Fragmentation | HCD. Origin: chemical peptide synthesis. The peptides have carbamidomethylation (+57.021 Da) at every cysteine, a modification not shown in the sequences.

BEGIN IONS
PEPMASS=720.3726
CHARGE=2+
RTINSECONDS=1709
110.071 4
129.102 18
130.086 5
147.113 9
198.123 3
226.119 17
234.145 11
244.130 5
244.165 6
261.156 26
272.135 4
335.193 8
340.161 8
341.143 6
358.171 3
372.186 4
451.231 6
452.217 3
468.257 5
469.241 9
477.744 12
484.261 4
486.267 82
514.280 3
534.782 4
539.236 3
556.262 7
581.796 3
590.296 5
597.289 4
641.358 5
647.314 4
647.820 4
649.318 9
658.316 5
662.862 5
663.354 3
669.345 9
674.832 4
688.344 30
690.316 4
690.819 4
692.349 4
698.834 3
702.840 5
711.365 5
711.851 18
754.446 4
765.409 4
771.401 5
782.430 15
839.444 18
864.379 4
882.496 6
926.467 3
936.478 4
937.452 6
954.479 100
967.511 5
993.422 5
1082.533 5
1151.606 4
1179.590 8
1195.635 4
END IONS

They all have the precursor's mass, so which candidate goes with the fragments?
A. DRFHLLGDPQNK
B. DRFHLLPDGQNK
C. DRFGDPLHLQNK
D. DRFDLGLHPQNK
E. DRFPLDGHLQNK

Answer: A

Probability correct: 99%
Peaks accounted for: imm H 110.071 | y1-H2O 129.102 | y1-NH3 130.086 | y1 147.113 | int(PQ-CO) 198.123 | int(PQ) 226.119 | y2-NH3 244.130 | y2 261.156 | b2 272.135 | int(PQN) 340.161 | int(DPQ) 341.143 | y3-NH3 372.186 | y4-H2O 468.257 | y4-NH3 469.241 | b8++ 477.744 | y4 486.267 | b4-NH3 539.236 | b4 556.262 | b10++ 590.296 | b11++ 647.314 | b11++ iso1 647.820 | y6 658.316 | y11++ 662.862 | b5 669.345 | precursor-H2O++ 711.365 | b6-NH3 765.409 | y7 771.401 | b6 782.430 | b7 839.444 | b8-NH3 937.452 | b8 954.479 | b10 1179.590